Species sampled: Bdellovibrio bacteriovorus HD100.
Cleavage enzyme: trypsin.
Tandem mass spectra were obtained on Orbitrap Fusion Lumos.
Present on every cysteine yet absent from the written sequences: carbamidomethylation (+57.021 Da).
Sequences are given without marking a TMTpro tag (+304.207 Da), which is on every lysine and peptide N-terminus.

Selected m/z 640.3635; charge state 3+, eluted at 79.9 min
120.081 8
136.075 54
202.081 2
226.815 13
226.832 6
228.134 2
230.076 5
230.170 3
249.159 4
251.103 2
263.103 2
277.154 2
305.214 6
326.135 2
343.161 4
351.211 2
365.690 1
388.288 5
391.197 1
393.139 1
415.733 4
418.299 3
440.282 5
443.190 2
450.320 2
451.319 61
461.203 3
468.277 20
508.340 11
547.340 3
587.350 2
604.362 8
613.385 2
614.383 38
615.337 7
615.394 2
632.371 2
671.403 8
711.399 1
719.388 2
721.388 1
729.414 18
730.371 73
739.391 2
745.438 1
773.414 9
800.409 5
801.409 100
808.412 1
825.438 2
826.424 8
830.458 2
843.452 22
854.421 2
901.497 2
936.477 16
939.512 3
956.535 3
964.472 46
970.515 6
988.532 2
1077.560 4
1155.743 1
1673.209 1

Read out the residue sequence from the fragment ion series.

The precursor at m/z 640.3635, charge 3+, has a neutral mass of 1918.069 Da.

Beginning at water plus a proton (19.018), read the y ions from the C-terminus:
y1 451.319: +432.301 = K(+304.21)
y2 508.340: +57.021 = G
y3 671.403: +163.063 = Y
Spacing between the final y ion and MH+: 1247.67 = an unassigned stretch

b ladder (N-terminus first), start = proton (1.007):
b1 418.299: +417.292 = L/I with the terminal +304.21
b2 547.340: +129.041 = E
b3 604.362: +57.022 = G
b5 830.458: +226.096 = a gap that may be E + P (this step gives no order)
b6 901.497: +71.039 = A
b7 988.532: +87.035 = S

Joining the ladders at b 988.532 and y 671.403: 260.15 = a gap that may be F + L/I (this step gives no order)

What the steps support is LEG[gap 226.096]AS[gap 260.15]YGK; they leave the rest open. I and L are not distinguished.

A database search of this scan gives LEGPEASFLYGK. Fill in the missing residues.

PE weighs 226.095, for the gap of 226.096.
FL weighs 260.152, for the gap of 260.15.
Calculated mass 1918.070 Da; observed 1918.069 Da.

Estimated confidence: secure
Explained peaks: y1 at 451.319, y2 at 508.340, y3 at 671.403, b1 at 418.299, b2 at 547.340, b3 at 604.362, b5 at 830.458, b6 at 901.497, b7 at 988.532, b7-H2O at 970.515, F immonium at 120.081, Y immonium at 136.075, tag ion at 305.214
Likely interfering peptide: YFDAYLNDYK/3 at m/z 640.67, with y2 at 614.383, y3 at 729.414, b3 at 730.371, b4 at 801.409, y4 at 843.452, y5 at 956.535, b5 at 964.472, b6 at 1077.560